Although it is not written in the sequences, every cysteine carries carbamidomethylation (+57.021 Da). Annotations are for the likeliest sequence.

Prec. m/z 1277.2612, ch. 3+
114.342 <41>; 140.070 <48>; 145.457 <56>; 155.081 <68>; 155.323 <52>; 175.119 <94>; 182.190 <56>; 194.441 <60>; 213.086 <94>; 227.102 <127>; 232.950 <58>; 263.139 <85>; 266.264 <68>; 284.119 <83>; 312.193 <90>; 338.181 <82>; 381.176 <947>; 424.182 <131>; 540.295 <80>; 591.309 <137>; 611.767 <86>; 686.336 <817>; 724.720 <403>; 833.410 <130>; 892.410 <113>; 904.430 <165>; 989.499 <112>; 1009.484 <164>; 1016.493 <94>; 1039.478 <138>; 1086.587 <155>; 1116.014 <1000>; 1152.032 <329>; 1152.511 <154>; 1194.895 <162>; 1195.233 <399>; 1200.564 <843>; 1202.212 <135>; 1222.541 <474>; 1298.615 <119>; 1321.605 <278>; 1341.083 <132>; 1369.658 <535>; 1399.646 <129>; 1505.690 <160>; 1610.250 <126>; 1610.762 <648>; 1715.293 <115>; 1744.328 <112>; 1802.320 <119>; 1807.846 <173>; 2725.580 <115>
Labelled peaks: 175.12: y1 +R | 338.18: y2 +Y | 686.34: y5 +PNH | 833.41: y6 +F | 1222.54: y10 | 611.77: y10^2 | 1321.61: y11 +V | 1807.85: y17 | 904.43: y17^2 | 1116.01: y22^2 | 1610.25: y31^2 | 1200.56: y35^3 | 213.09: b2-H2O | 312.19: int(PLT) | 381.18: int(PGPE) | 424.18: int(PGPGD) | 591.31: int(PGPEPL)
Likeliest peptide: ETPGPEPLTLDSYQAPGPGDGGTASLVGSNMFPNHYR 90%
Modified residues: none; Calculated mass: 3828.7690 Da; Mass error: -1.9 ppm; Share of listed intensity explained: 51%; Protein match: Transcription factor RelB (RELB, Q01201); Location: 527-563; Organism: Homo sapiens; Order not shown by the fragments: E1-T2, P3-E6, P7-A15, P16-D20, G21-L26, G28-M31, P33-H35

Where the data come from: This one is from Homo sapiens. Spectra were acquired by HCD fragmentation.